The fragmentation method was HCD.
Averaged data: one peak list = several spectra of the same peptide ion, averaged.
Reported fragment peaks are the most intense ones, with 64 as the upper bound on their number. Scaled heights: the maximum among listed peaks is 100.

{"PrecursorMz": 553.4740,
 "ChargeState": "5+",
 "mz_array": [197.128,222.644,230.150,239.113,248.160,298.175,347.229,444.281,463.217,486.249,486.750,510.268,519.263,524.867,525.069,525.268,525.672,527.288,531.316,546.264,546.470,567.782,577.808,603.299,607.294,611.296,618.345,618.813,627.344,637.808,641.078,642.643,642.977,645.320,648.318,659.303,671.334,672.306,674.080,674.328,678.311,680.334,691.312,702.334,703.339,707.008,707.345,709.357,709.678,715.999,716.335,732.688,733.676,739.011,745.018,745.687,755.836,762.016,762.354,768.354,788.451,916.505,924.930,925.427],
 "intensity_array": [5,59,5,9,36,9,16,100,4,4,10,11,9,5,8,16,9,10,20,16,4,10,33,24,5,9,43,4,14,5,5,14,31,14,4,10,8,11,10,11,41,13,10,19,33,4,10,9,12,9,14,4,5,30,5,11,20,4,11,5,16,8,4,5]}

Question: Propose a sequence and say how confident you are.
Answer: ADYEKH[+15.9949]KVYAC[+57.0215]EVTHQGLSSPVTK, 98%

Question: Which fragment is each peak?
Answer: y2 (248.160) | y3 (347.229) | y4 (444.281) | y4^2+ (222.644) | y5 (531.316) | y6 (618.345) | y8 (788.451) | y9 (916.505) | y10^2+ (527.288) | y11^2+ (577.808) | y12^2+ (627.344) | b10^2+ (611.296) | b11^2+ (691.312) | b12^2+ (755.836) | b16^3+ (659.303) | b17^3+ (678.311) | b18^3+ (715.999) | b19^3+ (745.018) | y2-H2O (230.150) | int. PV (197.128) | int. TH (239.113) | int. PVT (298.175) | b18^3+ M+1 (716.335)

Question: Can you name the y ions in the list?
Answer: y2, y3, y4, y5, y6, y8, y9, y10, y11 and y12.

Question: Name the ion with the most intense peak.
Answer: Ion y4 is the peak at m/z 444.281: the last 4 residues (PVTK), charge 1+.

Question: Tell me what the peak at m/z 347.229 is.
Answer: The identity of the m/z 347.229 peak is y3: the last 3 residues (VTK), charge 1+.

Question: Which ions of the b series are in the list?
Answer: b10, b11, b12, b16, b17, b18 and b19.